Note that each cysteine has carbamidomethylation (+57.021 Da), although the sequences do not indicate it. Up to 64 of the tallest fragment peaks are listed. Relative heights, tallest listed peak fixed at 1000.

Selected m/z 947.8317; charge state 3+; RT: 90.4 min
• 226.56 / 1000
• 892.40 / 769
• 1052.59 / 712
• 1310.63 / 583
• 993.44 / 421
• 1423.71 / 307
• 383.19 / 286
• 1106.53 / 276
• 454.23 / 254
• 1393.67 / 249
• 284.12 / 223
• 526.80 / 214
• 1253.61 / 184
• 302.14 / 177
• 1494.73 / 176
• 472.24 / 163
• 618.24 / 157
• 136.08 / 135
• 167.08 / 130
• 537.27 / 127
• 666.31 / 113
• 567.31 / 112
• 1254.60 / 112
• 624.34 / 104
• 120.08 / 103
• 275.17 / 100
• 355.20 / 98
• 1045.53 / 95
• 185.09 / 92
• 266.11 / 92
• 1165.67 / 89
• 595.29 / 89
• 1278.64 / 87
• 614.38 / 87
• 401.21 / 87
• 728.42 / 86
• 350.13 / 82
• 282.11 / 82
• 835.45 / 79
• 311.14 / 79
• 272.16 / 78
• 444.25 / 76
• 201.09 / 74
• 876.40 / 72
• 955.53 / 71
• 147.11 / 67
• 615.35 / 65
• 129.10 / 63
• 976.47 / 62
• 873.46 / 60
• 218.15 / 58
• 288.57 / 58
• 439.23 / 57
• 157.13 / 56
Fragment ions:
* 147.11 = y1 +K
* 218.15 = y2 +A
* 614.38 = y5 +PWI
* 728.42 = y6 +N
* 955.53 = y9 +GGI
* 1052.59 = y10 +P
* 526.80 = y10²⁺
* 1165.67 = y11 +L
* 472.24 = b8²⁺
* 1278.64 = b11 +TYA
* 1393.67 = b12 +D
* 129.10 = y1-H2O
* 120.08 = b2-H2O²⁺
* 595.29 = b10-H2O²⁺
* 284.12 = internal ADP
* 350.13 = internal YAD
* 439.23 = internal PGGIN
* 136.08 = imm. Y
Peptide: KQPFEIEATYADPSVLPGGINPWIAK - fairly confident
PTMs: none; Formula: C133H201N31O38; Bonds covered: 10 of 25; Measured neutral mass: 2840.473 Da; Residues the ladder does not order: K1-A8, T9-A11, P13-V15, G18-I20, P22-I24
Probable second peptide in the scan: EATVALGFLTPEEFDQK (2+, m/z 947.98): b2 201.09, y2 275.17, b3 302.14, b4 401.21, y4 537.27, y5 666.31, y7 892.40, y9 1106.53, y10 1253.61, y11 1310.63, y12 1423.71

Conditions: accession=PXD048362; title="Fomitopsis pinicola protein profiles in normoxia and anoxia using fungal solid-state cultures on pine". Organism of origin: Fomitopsis pinicola. Digestion was done with trypsin. Tandem mass spectra were obtained on Orbitrap Exploris 480.